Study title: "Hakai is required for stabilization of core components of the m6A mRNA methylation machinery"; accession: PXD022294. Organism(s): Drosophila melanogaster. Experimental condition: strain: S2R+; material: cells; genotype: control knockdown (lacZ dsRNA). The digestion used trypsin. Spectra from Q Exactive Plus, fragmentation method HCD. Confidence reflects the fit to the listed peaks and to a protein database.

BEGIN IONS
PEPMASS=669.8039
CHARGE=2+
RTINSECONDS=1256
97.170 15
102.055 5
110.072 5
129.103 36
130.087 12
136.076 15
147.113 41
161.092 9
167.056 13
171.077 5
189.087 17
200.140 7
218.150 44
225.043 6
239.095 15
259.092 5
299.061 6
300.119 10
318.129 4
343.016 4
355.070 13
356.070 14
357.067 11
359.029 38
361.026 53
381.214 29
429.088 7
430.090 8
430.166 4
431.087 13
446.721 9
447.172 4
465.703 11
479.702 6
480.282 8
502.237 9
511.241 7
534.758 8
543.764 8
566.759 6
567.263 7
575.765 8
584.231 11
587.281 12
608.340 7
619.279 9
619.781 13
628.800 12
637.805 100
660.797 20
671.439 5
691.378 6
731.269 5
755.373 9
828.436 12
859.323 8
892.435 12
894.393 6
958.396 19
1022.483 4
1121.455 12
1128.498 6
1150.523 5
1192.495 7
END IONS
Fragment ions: 102.055 -> imm E; 110.072 -> imm H; 129.103 -> y1-18; 130.087 -> y1-17; 136.076 -> imm Y; 147.113 -> y1; 161.092 -> a2; 171.077 -> b2-18; 189.087 -> b2; 200.140 -> y2-18; 218.150 -> y2; 259.092 -> internal-EE; 300.119 -> b3-18; 318.129 -> b3; 381.214 -> y3; 430.166 -> b7^2; 446.721 -> y7^2; 447.172 -> b4; 479.702 -> b8^2; 480.282 -> y4; 502.237 -> y8-18^2; 511.241 -> y8^2; 543.764 -> y9-64^2; 566.759 -> y9-18^2; 567.263 -> y9-18^2+i; 575.765 -> y9^2; 584.231 -> b5; 587.281 -> y10-64^2; 608.340 -> y5; 619.279 -> y10^2; 619.781 -> y10^2+i; 637.805 -> prec-64^2; 660.797 -> prec-18^2; 691.378 -> y6-64; 731.269 -> b6; 755.373 -> y6; 828.436 -> y7-64; 859.323 -> b7; 892.435 -> y7; 894.393 -> b8-64; 958.396 -> b8; 1121.455 -> b9; 1128.498 -> b10-64; 1150.523 -> y9; 1192.495 -> b10
First choice: TSEEHM[+15.9949]QVYAK (prob. 99%)
PTMs: oxidation on M6; Elemental formula: C56H87N15O21S; Mass error: +0.8 ppm; Intensity explained: 70%; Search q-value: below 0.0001; Protein match: Vinculin (Vinc, O46037); Protein positions: 611-621